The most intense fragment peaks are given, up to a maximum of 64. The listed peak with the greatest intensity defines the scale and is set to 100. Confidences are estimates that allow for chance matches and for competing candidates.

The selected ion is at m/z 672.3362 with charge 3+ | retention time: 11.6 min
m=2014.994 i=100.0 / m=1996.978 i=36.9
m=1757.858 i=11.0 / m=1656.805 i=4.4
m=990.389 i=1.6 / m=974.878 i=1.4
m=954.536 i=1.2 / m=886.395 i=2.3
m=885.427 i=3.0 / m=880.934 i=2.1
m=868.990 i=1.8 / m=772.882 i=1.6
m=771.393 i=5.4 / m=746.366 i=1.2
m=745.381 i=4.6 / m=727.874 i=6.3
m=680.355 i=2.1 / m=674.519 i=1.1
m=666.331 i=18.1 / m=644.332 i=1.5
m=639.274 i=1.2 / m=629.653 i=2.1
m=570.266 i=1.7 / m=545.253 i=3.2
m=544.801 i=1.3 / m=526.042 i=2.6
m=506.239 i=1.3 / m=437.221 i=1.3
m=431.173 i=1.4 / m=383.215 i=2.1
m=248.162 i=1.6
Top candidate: EKTDSPAAENVKPAAEETK
Reliability: strong
Molecular formula: C84H139N23O34
Mass error: +0.6 ppm
Share of listed intensity explained: 68%
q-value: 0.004
Taxon: Flavobacterium johnsoniae
Stretches of unproven order: E1-K2, P6-K12, P13-A15, T18-K19
Fragment matches:
mz,ion
2014.994,precursor
666.331,precursor-H2O+++
1757.858,y17
727.874,y14++
771.393,y15++
745.381,y7
1656.805,y16
248.162,y2
506.239,y4
954.536,y9-H2O
746.366,b15-H2O++

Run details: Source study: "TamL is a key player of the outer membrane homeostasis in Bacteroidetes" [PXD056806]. Sample organism: Flavobacterium johnsoniae. Sample details: medium: CYE medium. Proteins were subjected to digestion with trypsin. Instrument of acquisition: timsTOF Pro.